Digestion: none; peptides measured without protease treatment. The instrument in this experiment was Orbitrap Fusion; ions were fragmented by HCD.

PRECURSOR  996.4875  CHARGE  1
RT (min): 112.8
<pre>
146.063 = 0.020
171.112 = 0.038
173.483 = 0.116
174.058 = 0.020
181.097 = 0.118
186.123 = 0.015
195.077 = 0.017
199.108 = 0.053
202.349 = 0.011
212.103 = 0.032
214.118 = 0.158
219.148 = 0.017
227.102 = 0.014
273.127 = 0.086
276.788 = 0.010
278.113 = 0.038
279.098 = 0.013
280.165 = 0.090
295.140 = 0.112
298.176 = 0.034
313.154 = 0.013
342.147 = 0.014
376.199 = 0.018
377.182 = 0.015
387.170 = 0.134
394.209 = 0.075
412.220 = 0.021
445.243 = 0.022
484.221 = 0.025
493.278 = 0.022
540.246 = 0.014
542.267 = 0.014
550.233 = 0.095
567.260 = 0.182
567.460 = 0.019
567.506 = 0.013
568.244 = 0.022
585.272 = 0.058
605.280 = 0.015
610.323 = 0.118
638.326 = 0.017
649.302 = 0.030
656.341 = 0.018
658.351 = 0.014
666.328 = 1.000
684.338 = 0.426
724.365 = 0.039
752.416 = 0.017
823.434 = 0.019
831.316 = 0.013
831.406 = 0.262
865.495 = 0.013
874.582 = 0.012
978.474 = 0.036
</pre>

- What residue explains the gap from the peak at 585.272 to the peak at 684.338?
  A gap of 99.066 fits valine (V), residue mass 99.068.

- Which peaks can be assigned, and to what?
  - b6-H2O, 666.328
- b6, 684.338
- b7, 831.406
- b5-H2O, 567.260
- internal-VN, 214.118
- b3, 387.170
- internal-PT-H2O, 181.097
- y5, 610.323
- internal-PTV-H2O, 280.165
- b2, 273.127
- b5, 585.272
- internal-PT, 199.108
- y6, 724.365
- internal-PT-CO, 171.112
- precursor-H2O, 978.474
- internal-PTV, 298.176
- internal-NP, 212.103
- b4, 484.221
- internal-PTVF, 445.243
- b5-NH3, 568.244
- y3, 412.220
- b1, 174.058
- a1, 146.063
- y7, 823.434
- a6, 656.341
- internal-VN-CO, 186.123
- y2, 313.154

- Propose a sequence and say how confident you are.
  1. (+42.01)-MVNPTVFF	high

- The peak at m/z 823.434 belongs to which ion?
  m/z 823.434: y7, the last 7 residues (VNPTVFF), charge 1+.